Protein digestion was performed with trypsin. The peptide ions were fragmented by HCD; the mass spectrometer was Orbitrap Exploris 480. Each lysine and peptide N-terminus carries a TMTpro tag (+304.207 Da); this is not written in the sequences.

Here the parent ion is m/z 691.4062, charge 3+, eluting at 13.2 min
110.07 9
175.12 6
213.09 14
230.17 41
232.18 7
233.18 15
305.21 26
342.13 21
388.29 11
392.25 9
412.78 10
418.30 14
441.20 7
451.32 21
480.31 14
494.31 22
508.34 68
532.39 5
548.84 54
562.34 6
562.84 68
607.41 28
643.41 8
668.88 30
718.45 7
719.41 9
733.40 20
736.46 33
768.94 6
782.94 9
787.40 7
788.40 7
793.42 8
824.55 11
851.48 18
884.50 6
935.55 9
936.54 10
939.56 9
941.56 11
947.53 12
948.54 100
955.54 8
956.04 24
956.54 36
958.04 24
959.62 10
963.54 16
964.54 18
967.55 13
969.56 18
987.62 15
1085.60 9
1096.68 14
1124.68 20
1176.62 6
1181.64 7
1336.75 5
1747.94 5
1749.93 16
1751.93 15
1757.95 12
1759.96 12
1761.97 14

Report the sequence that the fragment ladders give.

With m/z 691.4062 and charge 3+, the precursor has a neutral mass of 2071.197 Da.

y series | from C-terminus | start H2O + H+ (19.018):
y1 451.32: +432.30 = K(+304.21)
y2 508.34: +57.02 = G
y3 607.41: +99.07 = V
y4 736.46: +129.05 = E
y5 851.48: +115.02 = D
y6 948.54: +97.06 = P
y7 1085.60: +137.06 = H
From the last y ion to the intact peptide (MH+): 986.60 = an unassigned stretch

b series, read from the N-terminus, beginning at a proton (1.007):
b1 392.25: +391.24 = S with the terminal +304.21
b2 824.55: +432.30 = K(+304.21)
b3 987.62: +163.07 = Y
b4 1124.68: +137.06 = H
b6 1336.75: +212.07 = a gap that fits D + P (order open)

Calculated mass 2071.188 Da; matched peptide SKYHPDEVGK.

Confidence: 0.99
Peak annotations:
ion	m/z
imm(H)	110.07
int PD	213.09
tag ion	305.21
int PDE	342.13
b1	392.25
b2++	412.78
int PDEV	441.20
y1	451.32
b3++	494.31
y2	508.34
b4++	562.84
y3	607.41
b6++	668.88
y4-H2O	718.45
b7++	733.40
y4	736.46
b8++	782.94
b2	824.55
y5	851.48
y6	948.54
a3	959.62
b3	987.62
y7	1085.60
a4	1096.68
b4	1124.68
b6	1336.75